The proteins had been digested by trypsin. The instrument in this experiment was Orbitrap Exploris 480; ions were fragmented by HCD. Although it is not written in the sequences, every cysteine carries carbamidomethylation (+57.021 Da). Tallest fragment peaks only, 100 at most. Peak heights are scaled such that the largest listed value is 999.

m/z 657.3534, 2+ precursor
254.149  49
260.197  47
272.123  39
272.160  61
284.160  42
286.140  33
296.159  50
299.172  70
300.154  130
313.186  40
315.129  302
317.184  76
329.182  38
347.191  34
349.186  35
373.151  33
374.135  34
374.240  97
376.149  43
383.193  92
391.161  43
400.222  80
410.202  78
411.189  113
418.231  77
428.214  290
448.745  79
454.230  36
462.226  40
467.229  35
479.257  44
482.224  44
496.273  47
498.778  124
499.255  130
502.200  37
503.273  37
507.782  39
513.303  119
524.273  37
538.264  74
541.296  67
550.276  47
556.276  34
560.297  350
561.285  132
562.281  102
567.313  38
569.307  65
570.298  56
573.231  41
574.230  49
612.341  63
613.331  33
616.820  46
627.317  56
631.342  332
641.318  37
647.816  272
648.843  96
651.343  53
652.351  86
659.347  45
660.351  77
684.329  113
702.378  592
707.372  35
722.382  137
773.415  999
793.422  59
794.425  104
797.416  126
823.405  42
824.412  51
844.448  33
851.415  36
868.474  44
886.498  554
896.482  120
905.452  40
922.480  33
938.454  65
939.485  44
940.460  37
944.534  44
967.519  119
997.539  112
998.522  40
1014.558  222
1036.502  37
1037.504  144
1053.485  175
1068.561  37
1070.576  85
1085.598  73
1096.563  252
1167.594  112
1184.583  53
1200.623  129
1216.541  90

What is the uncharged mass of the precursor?
(m/z − 1.00728) × 2 = 1312.692 Da.

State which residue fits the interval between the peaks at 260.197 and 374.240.
The step is 114.043; asparagine (N) has residue mass 114.043 and matches it.

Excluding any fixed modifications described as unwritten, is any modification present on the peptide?
Yes: deamidation on N2.

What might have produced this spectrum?
LN[Deamidated]AQLAAAGENIK (almost certain, 99%)

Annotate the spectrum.
260.197 is y2, 272.160 is a3, 300.154 is b3, 313.186 is internal AQL, 315.129 is internal N[Deamidated]AQ, 374.240 is y3, 400.222 is a4, 410.202 is b4-H2O, 411.189 is b4-NH3, 428.214 is b4, 498.778 is y10-H2O++, 507.782 is y10++, 513.303 is a5, 524.273 is b5-NH3, 541.296 is b5, 612.341 is b6, 613.331 is y6-H2O, 631.342 is y6, 648.843 is prec-NH3++, 702.378 is y7, 773.415 is y8, 793.422 is b9-H2O, 886.498 is y9, 997.539 is y10-NH3, 1014.558 is y10, 1036.502 is b11-H2O, 1068.561 is y11-NH3, 1085.598 is y11, 1167.594 is b12, 1200.623 is y12